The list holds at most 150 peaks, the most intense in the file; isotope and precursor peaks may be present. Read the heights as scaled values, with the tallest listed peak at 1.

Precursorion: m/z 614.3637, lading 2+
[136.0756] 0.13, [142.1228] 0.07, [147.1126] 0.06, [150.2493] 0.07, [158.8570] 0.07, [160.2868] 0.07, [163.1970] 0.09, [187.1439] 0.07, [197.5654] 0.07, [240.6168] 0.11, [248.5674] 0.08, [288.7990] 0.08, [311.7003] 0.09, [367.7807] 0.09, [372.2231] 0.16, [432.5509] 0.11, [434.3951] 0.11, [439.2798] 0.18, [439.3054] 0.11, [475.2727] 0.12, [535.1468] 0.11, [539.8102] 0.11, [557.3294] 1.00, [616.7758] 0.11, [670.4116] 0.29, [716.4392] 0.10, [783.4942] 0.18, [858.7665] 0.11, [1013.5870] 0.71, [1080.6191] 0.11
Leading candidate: LTTEIIPLAEK, very strong
Modified residues: none | Calculated monoisotopic mass: 1226.7122 Da | Error: +0.5 ppm | Intensity explained: 48% | Bonds covered: 5 of 10 | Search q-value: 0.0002 | Precursor neutral mass: 1226.713 Da
Annotation:
m/z 147.1126: y1
m/z 557.3294: y5
m/z 670.4116: y6
m/z 783.4942: y7
m/z 1013.5870: y9
m/z 187.1439: a2

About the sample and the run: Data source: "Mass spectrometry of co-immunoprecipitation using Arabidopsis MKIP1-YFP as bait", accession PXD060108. Biological source: Arabidopsis thaliana. Soluble leaf proteins immunoprecipitated with anti-YFP µMACS beads; TCA precipitation, microwave trypsin digestion, optional Phoenix cleanup; nanoAcquity C18 90-min gradient, Q Exactive DDA top12 HCD; MaxQuant. Peptides were produced with trypsin as the protease. The instrument used was Q Exactive. The software merged each recognised isotope cluster into one peak at charge 1.